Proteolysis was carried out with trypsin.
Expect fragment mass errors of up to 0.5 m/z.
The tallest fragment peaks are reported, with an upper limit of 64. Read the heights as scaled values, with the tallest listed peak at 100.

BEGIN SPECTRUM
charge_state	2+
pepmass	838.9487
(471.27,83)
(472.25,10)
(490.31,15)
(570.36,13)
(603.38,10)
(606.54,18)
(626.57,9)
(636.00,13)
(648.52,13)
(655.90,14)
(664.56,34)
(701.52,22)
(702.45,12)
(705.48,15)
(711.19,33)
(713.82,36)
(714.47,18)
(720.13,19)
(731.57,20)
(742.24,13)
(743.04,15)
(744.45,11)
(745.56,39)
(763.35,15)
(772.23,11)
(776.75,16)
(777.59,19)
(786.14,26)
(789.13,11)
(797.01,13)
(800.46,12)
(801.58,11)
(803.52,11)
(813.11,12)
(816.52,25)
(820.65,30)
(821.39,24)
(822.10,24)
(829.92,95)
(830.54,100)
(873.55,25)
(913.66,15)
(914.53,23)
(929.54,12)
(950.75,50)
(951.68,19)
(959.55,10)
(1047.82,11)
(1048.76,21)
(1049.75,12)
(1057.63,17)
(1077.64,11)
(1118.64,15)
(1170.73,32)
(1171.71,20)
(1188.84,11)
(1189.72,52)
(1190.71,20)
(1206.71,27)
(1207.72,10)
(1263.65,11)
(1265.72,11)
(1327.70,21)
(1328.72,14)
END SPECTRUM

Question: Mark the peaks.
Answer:
mz,ion
829.92,precursor-H2O 2+
471.27,y4
1189.72,b10-NH3
711.19,y12 2+
1170.73,y10
1206.71,b10
816.52,y7
701.52,y6
1190.71,b10-NH3 isotope
1171.71,y10 isotope
1057.63,y9
490.31,b4-NH3
570.36,y5
702.45,y6 isotope
929.54,y8
603.38,b5-NH3
959.55,b8-NH3
472.25,y4 isotope
1207.72,b10 isotope

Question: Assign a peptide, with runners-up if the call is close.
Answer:
1. QQHILQLDMVPAQR | 99%

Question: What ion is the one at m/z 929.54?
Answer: What appears at m/z 929.54 is y8, namely the last 8 residues (LDMVPAQR), charge 1+.

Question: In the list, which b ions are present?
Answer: b10.